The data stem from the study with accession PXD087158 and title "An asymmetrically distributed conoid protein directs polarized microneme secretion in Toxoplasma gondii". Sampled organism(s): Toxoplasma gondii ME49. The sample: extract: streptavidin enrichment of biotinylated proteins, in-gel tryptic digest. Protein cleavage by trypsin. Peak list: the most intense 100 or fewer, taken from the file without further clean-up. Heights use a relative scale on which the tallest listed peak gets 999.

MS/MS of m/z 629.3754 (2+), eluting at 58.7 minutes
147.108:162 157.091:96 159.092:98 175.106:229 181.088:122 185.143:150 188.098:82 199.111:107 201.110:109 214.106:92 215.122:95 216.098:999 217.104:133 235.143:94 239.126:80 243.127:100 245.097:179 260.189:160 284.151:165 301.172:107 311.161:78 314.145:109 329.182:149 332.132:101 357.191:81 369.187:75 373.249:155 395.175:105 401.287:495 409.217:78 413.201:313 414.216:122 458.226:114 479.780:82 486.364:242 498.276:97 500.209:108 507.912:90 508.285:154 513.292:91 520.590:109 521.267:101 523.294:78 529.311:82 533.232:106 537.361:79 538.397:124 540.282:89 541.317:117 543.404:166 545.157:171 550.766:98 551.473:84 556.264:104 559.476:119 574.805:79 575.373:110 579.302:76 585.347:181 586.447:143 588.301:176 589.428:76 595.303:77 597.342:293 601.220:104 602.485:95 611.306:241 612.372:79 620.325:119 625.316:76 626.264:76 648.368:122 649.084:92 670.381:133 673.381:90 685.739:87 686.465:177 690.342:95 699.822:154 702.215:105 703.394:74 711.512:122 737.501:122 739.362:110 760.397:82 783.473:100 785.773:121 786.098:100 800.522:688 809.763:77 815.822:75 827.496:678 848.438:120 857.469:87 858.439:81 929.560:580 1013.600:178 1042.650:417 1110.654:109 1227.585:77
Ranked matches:
  TNLENTVLLLK: 90%
Chemical formula: C56H100N14O18
Protein: RNA helicase (TGME49_312280, A0A125YKC6)
Location: 911-921
Taxon: Toxoplasma gondii
Residues whose order the peaks leave open: T1-N2, N5-V7, L8-K11
Peak annotations: b2 at 216.098; b3 at 329.182; b4 at 458.226; y4 at 486.364; y7 at 800.522; y8 at 929.560; y9 at 1042.650